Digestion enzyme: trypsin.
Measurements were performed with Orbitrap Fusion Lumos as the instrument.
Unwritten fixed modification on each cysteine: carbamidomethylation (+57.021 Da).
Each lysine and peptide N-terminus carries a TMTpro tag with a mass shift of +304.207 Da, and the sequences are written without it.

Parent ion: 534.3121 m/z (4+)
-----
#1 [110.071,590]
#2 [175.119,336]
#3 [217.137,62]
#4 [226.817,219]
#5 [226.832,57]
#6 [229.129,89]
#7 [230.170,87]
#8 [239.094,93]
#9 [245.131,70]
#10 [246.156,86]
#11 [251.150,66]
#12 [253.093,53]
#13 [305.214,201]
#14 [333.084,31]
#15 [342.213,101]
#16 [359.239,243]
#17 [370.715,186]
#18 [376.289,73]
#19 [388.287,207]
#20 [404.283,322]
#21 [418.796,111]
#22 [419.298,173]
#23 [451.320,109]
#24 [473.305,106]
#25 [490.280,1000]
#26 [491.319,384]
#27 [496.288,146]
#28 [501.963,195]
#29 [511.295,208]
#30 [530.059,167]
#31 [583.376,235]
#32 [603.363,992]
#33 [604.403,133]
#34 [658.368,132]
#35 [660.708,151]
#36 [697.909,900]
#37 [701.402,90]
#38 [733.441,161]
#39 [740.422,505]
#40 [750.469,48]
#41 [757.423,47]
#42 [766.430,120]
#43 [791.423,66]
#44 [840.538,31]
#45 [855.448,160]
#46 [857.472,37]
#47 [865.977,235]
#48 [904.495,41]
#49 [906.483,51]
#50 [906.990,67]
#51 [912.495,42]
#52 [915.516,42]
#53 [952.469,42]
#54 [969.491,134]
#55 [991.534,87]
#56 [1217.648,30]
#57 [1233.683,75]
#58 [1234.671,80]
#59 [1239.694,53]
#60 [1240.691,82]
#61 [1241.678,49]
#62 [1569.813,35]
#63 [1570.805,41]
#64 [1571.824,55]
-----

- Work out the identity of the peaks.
  y1 +R = 175.119, y2 +A = 246.156, y3 +L = 359.239, y4 +M = 490.280, y5 +L = 603.363, y6 +H = 740.422, y6 2+ = 370.715, y7 +D = 855.448, y8 +N = 969.491, y9 2+ +K = 701.402, y12 2+ +SLE = 865.977, b1 +V = 404.283, b2 +S = 491.319, b3 +L = 604.403, b4 +E = 733.441, b5 2+ +K = 583.376, b7 2+ +ND = 697.909, b8 3+ +H = 511.295, y2-NH3 = 229.129, y3-NH3 = 342.213, y8-NH3 = 952.469, y12-NH3 2+ = 857.472, b2-H2O = 473.305, a1 = 376.289, precursor-NH3 4+ = 530.059, LM-CO internal = 217.137, LM internal = 245.131, HL internal = 251.150, DH internal = 253.093, EKND internal = 791.423, imm H = 110.071, intact tag = 305.214

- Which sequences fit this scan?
  VSLEKNDHLMLAR [near certain]

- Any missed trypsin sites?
  Cleavage was missed after K5, for a total of 1.

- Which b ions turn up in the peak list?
  b1, b2, b3, b4, b5, b7 and b8.

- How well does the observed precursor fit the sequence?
  Referenced to the computed m/z of 534.3129, the error is -1.5 ppm.